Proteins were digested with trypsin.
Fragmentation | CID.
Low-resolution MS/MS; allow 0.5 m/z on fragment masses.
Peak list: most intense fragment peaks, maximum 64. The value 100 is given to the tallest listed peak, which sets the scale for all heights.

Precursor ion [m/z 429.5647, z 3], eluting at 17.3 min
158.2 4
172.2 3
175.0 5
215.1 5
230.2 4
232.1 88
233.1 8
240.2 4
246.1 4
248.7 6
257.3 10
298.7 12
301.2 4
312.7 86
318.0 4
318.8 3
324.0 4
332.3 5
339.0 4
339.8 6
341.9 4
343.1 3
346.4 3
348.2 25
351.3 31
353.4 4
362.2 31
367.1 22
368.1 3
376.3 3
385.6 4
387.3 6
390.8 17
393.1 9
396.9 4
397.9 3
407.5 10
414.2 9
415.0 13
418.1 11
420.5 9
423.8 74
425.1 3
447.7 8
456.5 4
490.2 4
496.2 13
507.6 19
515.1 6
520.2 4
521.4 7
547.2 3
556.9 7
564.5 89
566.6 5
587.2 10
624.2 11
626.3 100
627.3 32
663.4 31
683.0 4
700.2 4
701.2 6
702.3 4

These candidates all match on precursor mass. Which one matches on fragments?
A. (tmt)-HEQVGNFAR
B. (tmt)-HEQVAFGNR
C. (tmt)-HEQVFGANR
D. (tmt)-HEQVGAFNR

Best fit: A

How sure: high
Labelled peaks:
  175.0 y1
  246.1 y2
  312.7 b3++
  362.2 b4++
  367.1 b1
  368.1 b1 M+1
  390.8 b5++
  393.1 y3
  423.8 prec-H2O+++
  447.7 b6++
  496.2 b2
  564.5 y5
  624.2 b3
  663.4 y6